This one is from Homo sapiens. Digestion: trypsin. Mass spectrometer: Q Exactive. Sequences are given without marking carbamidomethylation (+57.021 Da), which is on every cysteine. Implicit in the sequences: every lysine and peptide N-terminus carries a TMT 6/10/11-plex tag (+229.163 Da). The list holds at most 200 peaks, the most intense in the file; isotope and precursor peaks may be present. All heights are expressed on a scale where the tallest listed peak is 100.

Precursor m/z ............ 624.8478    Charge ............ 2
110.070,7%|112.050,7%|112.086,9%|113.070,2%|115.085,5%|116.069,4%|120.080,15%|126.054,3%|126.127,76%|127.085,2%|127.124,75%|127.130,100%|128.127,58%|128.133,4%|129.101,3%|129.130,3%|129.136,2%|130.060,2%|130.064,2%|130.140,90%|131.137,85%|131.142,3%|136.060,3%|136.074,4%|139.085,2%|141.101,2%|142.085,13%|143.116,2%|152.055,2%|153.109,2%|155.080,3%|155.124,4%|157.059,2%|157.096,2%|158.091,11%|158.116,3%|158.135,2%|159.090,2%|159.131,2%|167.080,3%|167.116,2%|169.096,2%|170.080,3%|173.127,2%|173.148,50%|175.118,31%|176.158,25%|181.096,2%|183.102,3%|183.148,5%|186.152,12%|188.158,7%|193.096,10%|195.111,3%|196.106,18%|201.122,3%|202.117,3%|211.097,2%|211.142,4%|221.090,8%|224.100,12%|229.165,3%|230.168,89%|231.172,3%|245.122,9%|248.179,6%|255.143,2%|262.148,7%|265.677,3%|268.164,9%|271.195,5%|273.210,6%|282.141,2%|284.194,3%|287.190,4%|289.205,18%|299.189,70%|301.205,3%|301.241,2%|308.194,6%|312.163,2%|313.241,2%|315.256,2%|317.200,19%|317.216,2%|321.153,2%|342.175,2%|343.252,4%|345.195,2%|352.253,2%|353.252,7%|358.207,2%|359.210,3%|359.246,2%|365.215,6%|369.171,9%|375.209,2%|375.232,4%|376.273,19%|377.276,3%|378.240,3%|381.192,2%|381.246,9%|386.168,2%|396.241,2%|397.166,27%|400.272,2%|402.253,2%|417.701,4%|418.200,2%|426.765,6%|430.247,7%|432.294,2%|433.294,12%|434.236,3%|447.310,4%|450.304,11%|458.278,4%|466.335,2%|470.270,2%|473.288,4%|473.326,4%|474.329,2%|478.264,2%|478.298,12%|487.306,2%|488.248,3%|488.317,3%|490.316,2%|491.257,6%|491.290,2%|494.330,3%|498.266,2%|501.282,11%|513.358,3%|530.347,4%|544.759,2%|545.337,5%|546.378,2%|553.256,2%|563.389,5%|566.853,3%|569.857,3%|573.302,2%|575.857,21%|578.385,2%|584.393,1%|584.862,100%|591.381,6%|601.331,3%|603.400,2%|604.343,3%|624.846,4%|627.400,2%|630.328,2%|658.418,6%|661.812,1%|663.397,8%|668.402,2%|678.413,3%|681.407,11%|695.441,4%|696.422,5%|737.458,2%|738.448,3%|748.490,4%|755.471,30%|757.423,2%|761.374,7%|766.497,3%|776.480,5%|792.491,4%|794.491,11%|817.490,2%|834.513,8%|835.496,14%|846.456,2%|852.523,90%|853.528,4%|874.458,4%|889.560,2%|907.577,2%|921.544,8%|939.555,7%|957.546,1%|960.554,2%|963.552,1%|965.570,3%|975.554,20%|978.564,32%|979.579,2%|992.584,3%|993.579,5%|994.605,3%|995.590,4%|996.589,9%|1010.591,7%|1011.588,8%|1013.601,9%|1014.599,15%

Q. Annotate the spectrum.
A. y1 at 175.12, y2 at 262.15, y3 at 375.23, y4 at 488.32, y5 at 545.34, y6 at 658.42, y7 at 755.47, y7++ at 378.24, y8 at 852.52, y8++ at 426.77, b1 at 397.17, b5 at 761.37, b6 at 874.46, y1-NH3 at 158.09, y2-NH3 at 245.12, y3-NH3 at 358.21, y7-H2O at 737.46, y7-NH3 at 738.45, y8-H2O at 834.51, y8-NH3 at 835.50, b2-H3PO4 at 396.24, b5-H3PO4 at 663.40, b6-H3PO4 at 776.48, b7-H3PO4 at 889.56, a1 at 369.17, precursor-H3PO4++ at 575.86, precursor++ at 624.85, PLG internal at 268.16, LGL internal at 284.19, PPL internal at 308.19, PPLG internal at 365.22, PLGL internal at 381.25, PPLGL internal at 478.30, PLGLI internal at 494.33, PPLGLI internal at 591.38, imm R-NH3 at 112.09, whole tag at 230.17, reporter at 126.13, reporter at 127.12, reporter at 127.13, reporter at 128.13, reporter at 128.13, reporter at 129.13, reporter at 129.14, reporter at 130.14, reporter at 131.14, reporter at 131.14, whole tag 13C at 231.17, y8 13C at 853.53

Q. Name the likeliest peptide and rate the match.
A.
#1 S(+79.97)PPLGLISR: very strong

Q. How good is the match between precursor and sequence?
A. The calculated m/z is 624.8494, so the error is -2.5 ppm.

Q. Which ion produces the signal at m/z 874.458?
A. m/z 874.458 is identified as b6, representing the first 6 residues (SPPLGL), charge 1+.